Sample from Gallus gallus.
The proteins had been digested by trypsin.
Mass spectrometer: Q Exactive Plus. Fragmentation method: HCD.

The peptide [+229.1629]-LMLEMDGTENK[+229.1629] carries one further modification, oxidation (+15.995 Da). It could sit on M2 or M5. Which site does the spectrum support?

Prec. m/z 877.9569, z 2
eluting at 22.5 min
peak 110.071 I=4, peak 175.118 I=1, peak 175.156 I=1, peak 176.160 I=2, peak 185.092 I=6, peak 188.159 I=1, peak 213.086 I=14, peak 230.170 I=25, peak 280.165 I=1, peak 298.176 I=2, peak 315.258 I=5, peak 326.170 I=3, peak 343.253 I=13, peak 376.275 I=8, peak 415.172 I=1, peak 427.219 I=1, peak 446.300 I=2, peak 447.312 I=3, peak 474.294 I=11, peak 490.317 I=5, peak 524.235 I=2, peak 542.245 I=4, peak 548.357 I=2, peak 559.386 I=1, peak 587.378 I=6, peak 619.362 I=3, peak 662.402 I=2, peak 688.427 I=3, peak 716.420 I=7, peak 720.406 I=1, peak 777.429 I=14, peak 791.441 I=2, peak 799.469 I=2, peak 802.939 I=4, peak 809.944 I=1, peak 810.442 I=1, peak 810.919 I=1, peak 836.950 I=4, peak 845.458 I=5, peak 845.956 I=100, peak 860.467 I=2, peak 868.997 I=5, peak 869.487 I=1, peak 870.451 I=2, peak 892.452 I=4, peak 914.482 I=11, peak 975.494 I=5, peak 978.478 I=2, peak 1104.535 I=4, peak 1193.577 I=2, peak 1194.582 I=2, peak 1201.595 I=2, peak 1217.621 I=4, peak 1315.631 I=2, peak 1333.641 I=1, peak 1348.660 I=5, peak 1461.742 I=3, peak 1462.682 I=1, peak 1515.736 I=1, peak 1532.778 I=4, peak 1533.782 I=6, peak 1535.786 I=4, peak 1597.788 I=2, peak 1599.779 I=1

Localization to M5 is in line with b2 at 474.294, b3 at 587.378 and b4 at 716.420; localization to M2 is not. site: M5 | peptide: [+229.1629]-LMLEM[+15.9949]DGTENK[+229.1629].

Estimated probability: 99%
Marked peaks:
mz,ion
230.170,tag ion
315.258,a1
343.253,b1
376.275,y1
446.300,a2
474.294,b2
490.317,y2
559.386,a3
587.378,b3
619.362,y3
688.427,a4
716.420,b4
720.406,y4
777.429,y5
845.956,prec-CH4SO²⁺
892.452,y6
914.482,b6-CH4SO
975.494,y7-CH4SO
978.478,b6
1104.535,y8-CH4SO
1201.595,b9-CH4SO
1217.621,y9-CH4SO
1315.631,b10-CH4SO
1348.660,y10-CH4SO